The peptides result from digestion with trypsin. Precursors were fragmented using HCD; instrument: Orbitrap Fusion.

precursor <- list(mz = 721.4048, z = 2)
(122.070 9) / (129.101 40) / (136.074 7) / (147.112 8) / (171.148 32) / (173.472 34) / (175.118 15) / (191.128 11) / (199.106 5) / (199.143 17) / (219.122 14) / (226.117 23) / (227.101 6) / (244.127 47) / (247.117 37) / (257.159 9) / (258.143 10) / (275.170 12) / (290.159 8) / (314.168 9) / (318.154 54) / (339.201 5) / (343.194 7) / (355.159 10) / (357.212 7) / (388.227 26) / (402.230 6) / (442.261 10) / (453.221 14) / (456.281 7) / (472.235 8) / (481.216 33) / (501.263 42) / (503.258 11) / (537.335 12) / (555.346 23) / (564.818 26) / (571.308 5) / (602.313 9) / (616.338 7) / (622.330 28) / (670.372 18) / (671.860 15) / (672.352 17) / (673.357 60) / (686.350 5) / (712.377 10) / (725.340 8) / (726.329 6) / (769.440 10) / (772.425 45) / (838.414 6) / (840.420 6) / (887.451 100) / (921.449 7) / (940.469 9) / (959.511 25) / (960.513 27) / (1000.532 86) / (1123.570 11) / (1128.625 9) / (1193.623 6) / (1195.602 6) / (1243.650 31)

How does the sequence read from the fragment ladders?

The precursor appears at m/z 721.4048 with charge 2+; its neutral mass is 1440.795 Da.

We read the y series from the C-terminus, starting from water plus a proton (19.018):
y1 175.118: +156.100 = R
y3 388.227: +213.109 = possibly G + R, or N + V
y4 503.258: +115.031 = D
y5 616.338: +113.080 = L/I
y6 673.357: +57.019 = G
y7 772.425: +99.068 = V
y8 887.451: +115.026 = D
y9 1000.532: +113.081 = L/I
y10 1128.625: +128.093 = K
y11 1243.650: +115.025 = D
Beyond the last y ion, up to the whole peptide (MH+): 198.15 = possibly V + V

b series read N-terminus first; origin at a proton (1.007):
b2 199.143: +198.136 = possibly V + V
b3 314.168: +115.025 = D
b4 442.261: +128.093 = K
b5 555.346: +113.085 = L/I
b6 670.372: +115.026 = D
b7 769.440: +99.068 = V

Reading, N- to C-terminus: <198.136>DKLDVGLD<213.109>R (unresolved stretches are given as masses). Each L may be isoleucine.

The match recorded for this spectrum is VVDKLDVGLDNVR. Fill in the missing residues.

- VV: calculated 198.137, observed 198.136
- NV: calculated 213.111, observed 213.109
Total: 1440.794 Da calculated, 1440.795 Da from the precursor.

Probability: 99%
Interpreted peaks: a2 = 171.148, y1 = 175.118, b2 = 199.143, DK internal = 244.127, y2-NH3 = 257.159, b3 = 314.168, VDK internal = 343.194, DKL internal = 357.212, y3 = 388.227, b4 = 442.261, VDKL internal = 456.281, DKLD internal = 472.235, y4 = 503.258, b5-H2O = 537.335, b5 = 555.346, y10^2+ = 564.818, y5 = 616.338, y11^2+ = 622.330, b6 = 670.372, y12^2+ = 671.860, y6 = 673.357, b7 = 769.440, y7 = 772.425, y8 = 887.451, y9 = 1000.532, y10 = 1128.625, y11 = 1243.650